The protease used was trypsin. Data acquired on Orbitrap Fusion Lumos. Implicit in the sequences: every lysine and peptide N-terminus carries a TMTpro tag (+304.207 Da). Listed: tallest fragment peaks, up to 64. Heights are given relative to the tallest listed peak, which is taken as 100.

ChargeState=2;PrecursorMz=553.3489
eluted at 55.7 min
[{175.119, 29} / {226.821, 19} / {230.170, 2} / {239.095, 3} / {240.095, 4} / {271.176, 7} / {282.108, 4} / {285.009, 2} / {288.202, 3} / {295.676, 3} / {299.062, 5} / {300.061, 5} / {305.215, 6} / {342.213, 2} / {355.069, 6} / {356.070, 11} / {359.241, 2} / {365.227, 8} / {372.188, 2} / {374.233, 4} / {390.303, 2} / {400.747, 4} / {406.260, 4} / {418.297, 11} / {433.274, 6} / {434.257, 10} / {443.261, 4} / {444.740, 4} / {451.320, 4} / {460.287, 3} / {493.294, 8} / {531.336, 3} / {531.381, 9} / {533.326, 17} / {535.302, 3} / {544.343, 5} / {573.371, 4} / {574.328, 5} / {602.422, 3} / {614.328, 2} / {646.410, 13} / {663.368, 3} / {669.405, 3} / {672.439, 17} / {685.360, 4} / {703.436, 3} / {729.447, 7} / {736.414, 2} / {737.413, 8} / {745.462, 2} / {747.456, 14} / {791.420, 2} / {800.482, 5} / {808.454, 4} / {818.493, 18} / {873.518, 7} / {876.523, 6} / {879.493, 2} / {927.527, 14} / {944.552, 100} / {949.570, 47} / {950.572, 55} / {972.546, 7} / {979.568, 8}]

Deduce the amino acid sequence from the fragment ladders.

At charge 2+, a precursor m/z of 553.3489 gives a neutral mass of 1104.683 Da.

y ladder as read from the C-terminus, with water plus a proton (19.018) as the base:
y1 175.119: +156.101 = R
y2 288.202: +113.083 = L/I
y3 359.241: +71.039 = A
y4 460.287: +101.046 = T
y5 573.371: +113.084 = L/I
y6 672.439: +99.068 = V
Final y -> MH+: 433.25 = E with the terminal +304.21

b ions: N-terminus first, starting mass one proton (1.007):
b1 434.257: +433.250 = E with the terminal +304.21
b2 533.326: +99.069 = V
b3 646.410: +113.084 = L/I
b4 747.456: +101.046 = T
b5 818.493: +71.037 = A
Gap from the last b ion to MH+ - H2O: 269.19 = maybe L/I + R; order not shown

The spectrum is assigned to EVITAIR, calculated mass 1104.683 Da. The ladders do not distinguish L from I.

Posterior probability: 99%
Fragment ions: 175.12 y1 | 271.18 y2-NH3 | 288.20 y2 | 305.22 whole tag | 342.21 y3-NH3 | 359.24 y3 | 406.26 a1 | 434.26 b1 | 443.26 y4-NH3 | 460.29 y4 | 533.33 b2 | 544.34 prec-H2O 2+ | 573.37 y5 | 646.41 b3 | 672.44 y6 | 729.45 b4-H2O | 747.46 b4 | 800.48 b5-H2O | 818.49 b5